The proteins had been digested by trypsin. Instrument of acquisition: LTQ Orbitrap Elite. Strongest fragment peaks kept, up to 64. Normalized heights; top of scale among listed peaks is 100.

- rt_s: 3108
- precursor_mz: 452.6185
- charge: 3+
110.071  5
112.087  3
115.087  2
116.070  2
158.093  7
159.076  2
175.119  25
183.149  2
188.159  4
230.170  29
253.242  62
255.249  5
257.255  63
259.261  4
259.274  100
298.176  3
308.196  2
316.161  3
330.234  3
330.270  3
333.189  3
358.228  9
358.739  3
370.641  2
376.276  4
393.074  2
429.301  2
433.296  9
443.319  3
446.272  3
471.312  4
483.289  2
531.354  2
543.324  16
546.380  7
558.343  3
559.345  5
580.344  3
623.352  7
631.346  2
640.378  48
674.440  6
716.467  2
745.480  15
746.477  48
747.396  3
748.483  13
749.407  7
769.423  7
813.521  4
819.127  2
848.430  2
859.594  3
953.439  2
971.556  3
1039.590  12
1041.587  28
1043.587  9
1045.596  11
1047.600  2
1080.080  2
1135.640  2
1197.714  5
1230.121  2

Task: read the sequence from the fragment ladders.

Precursor: m/z 452.6185; charge: 3+; neutral mass: 1354.834 Da.

y ladder as read from the C-terminus, with water plus a proton (19.018) as the base:
y1 175.119: +156.101 = R
y3 333.189: +158.070 = perhaps A + S, or G + T (order unknown)
y4 446.272: +113.083 = L/I
y5 543.324: +97.052 = P
y6 640.378: +97.054 = P
y7 769.423: +129.045 = E
Gap from the last y ion to MH+: 586.42 = K(+229.16) with the terminal +229.16

b series, N-terminal end first, starting from the mass of a proton (1.007):
b2 716.467: +715.460 = perhaps E + K(+229.16), after taking off the terminal +229.16 (order unknown)
b3 813.521: +97.054 = P

Sequence with mass gaps: (+229.16)-K(+229.16)EPPL<gap 158.070>R. L stands for leucine or isoleucine, which have the same mass.

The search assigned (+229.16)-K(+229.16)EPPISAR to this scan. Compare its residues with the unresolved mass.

158.070 Da is SA, whose residues add up to 158.069.
Whole peptide: calculated 1354.834 Da, measured 1354.834.

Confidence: 0.99
Marked peaks: 112.087 (immonium R-NH3) | 158.093 (y_1-NH3) | 175.119 (y_1) | 230.170 (tag ion) | 316.161 (y_3-NH3) | 333.189 (y_3) | 358.739 (b_2^2) | 446.272 (y_4) | 543.324 (y_5) | 623.352 (y_6-NH3) | 640.378 (y_6) | 716.467 (b_2) | 769.423 (y_7) | 813.521 (b_3)